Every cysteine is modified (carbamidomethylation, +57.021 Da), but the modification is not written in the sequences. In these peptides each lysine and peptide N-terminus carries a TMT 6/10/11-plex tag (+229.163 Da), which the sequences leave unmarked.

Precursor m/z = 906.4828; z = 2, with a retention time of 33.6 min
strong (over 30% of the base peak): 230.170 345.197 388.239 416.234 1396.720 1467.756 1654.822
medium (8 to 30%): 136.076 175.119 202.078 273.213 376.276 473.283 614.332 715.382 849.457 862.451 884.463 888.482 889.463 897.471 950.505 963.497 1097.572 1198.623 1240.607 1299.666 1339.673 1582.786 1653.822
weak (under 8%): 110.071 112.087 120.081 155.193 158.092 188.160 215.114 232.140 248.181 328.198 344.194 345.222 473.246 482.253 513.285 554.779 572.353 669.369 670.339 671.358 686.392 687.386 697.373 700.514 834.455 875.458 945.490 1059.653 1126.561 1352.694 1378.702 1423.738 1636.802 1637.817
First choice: DAPTTFTYNVGALGR
Conf.: high
Modified residues: only the fixed ones
Mass error: +5.2 ppm
Explained intensity: 56%
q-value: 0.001
Marked peaks: b1 (345.20), b2 (416.23), cleaved tag (230.17), a2 (388.24), y1 (175.12), prec-H2O(2+) (897.47), b6 (862.45), y10 (1097.57), b5 (715.38), y9 (950.51), b9 (1240.61), b7 (963.50), immonium Y (136.08), y11 (1198.62), b4 (614.33), y5 (473.28), y12 (1299.67), y8 (849.46), b10 (1339.67), b8 (1126.56), y3-NH3 (328.20), y2-NH3 (215.11), y7 (686.39), y6 (572.35), y2 (232.14), immonium F (120.08), b7-H2O (945.49), y1-NH3 (158.09), a6 (834.46), y7-NH3 (669.37), a5 (687.39), immonium R-NH3 (112.09), b5-H2O (697.37), y3 (345.22), b3 (513.29)

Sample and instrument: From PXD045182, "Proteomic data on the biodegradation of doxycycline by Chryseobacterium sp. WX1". The material is from Chryseobacterium sp. P567. Experimental condition: strain: WX1; material: cells; time: 24 h; medium: doxycycline degradation medium. Proteolytic enzyme: trypsin. The measurements used Orbitrap Exploris 480 as the mass spectrometer and HCD for fragmentation.